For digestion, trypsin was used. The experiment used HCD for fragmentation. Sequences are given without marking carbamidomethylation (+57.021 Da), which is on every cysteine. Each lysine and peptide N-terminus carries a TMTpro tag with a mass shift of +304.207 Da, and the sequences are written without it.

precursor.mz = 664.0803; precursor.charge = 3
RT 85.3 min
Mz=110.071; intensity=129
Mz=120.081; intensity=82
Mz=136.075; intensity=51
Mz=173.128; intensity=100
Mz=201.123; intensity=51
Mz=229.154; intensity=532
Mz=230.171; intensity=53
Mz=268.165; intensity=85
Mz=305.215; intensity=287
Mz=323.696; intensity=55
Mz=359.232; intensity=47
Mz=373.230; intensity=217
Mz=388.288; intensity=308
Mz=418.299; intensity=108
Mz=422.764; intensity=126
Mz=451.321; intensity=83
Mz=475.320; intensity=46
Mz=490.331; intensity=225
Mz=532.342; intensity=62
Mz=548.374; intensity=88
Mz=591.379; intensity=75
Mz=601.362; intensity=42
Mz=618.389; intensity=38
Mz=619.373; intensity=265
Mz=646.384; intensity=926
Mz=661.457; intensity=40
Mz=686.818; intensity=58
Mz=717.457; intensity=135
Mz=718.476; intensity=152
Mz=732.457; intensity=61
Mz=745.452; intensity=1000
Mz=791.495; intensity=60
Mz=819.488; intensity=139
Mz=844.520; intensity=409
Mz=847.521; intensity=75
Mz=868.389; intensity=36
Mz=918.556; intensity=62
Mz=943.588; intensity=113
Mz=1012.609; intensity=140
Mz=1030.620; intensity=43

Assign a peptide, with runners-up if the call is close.
LGGNVVVSLEGKPL
Reliability: near certain, 99%

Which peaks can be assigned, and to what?
y2	229.154
y3	661.457
y4	718.476
y5	847.521
b1	418.299
b2	475.320
b3	532.342
b4	646.384
b5	745.452
b6	844.520
b7	943.588
b8	1030.620
b8-H2O	1012.609
a4	618.389
a5	717.457
int. SL-CO	173.128
int. SL	201.123
int. GK	490.331
int. EGK-H2O	601.362
int. EGK	619.373
int. LEGK	732.457
cleaved tag	305.215

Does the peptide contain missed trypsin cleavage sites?
Missed sites: 0.

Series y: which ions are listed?
y2, y3, y4 and y5.

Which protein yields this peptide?
Cofilin-2 (CFL2, Q9Y281), residues 153 to 166.